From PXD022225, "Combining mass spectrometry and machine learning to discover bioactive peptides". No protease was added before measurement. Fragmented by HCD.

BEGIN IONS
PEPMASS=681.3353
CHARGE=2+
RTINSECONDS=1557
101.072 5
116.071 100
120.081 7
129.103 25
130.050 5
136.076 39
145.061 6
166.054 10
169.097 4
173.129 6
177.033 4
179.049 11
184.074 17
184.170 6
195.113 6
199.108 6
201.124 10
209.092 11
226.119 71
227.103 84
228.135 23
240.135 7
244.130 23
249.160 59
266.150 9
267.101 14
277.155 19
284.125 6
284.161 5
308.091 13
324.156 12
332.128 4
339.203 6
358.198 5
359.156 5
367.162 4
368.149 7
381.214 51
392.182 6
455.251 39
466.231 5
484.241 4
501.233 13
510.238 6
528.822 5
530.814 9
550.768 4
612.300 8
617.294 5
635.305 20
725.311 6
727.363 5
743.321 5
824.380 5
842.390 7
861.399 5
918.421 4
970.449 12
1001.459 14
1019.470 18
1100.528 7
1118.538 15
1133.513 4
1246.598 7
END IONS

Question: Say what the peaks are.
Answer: 101.07 (imm(Q)); 116.07 (y1); 136.08 (imm(Y)); 173.13 (TV-CO internal); 201.12 (TV internal); 226.12 (y2-H2O); 227.10 (y2-NH3); 228.14 (VQ internal); 244.13 (y2); 249.16 (a2); 277.16 (b2); 284.13 (PEG internal); 359.16 (DKD internal); 392.18 (b3); 484.24 (y5-NH3); 501.23 (b9-H2O^2); 510.24 (b9^2); 550.77 (b10-H2O^2); 612.30 (y6-H2O); 617.29 (b5-H2O); 635.31 (b5); 727.36 (y7); 824.38 (y8-H2O); 842.39 (y8); 861.40 (b7); 918.42 (b8); 1001.46 (b9-H2O); 1019.47 (b9); 1100.53 (b10-H2O); 1118.54 (b10); 1246.60 (b11)

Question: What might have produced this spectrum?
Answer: IYDKDPEGTVQP
Reliability: very strong, 99%

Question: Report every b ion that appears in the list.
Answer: b2, b3, b5, b7, b8, b9, b10 and b11.

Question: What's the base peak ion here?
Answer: The ion observed at m/z 116.071 is y1. It represents the last residue (P), charge 1+.

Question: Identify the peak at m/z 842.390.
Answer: m/z 842.390 is assigned as y8, that is, the last 8 residues (DPEGTVQP), charge 1+.

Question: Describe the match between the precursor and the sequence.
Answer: The m/z calculates to 681.3328, so the error is +3.7 ppm.